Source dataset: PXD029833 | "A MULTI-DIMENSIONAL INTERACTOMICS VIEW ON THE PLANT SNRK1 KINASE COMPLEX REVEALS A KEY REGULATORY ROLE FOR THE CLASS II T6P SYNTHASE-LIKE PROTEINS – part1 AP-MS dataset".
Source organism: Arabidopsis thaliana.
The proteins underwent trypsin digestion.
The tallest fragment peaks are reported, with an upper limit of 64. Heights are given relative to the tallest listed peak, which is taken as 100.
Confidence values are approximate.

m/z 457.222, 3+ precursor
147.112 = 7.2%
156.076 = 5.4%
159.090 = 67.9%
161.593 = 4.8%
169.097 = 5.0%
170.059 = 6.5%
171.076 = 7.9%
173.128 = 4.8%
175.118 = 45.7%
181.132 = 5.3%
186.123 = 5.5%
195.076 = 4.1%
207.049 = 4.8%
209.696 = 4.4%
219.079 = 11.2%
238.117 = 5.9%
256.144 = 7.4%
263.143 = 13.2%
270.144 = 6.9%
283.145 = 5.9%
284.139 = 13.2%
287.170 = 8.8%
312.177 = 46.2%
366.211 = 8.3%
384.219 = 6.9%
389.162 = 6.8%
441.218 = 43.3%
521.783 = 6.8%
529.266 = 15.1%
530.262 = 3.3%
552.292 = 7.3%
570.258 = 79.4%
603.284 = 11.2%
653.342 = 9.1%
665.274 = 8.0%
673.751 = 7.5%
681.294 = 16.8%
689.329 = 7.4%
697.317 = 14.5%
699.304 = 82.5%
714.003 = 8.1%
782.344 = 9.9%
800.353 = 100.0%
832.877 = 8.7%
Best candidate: KGTPWTEEEHR, 0.99
PTMs: none
Bonds covered: 9 of 10
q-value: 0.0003
Order not fixed by the main ion series: K1-G2
Fragment ions: 159.090 = W immonium, 169.097 = b2-NH3, 175.118 = y1, 186.123 = b2, 256.144 = int(PW-CO), 270.144 = b3-NH3, 284.139 = int(PW), 287.170 = b3, 312.177 = y2, 366.211 = b4-H2O, 384.219 = b4, 441.218 = y3, 552.292 = b5-H2O, 570.258 = y4, 653.342 = b6-H2O, 681.294 = y5-H2O, 699.304 = y5, 782.344 = y6-H2O, 800.353 = y6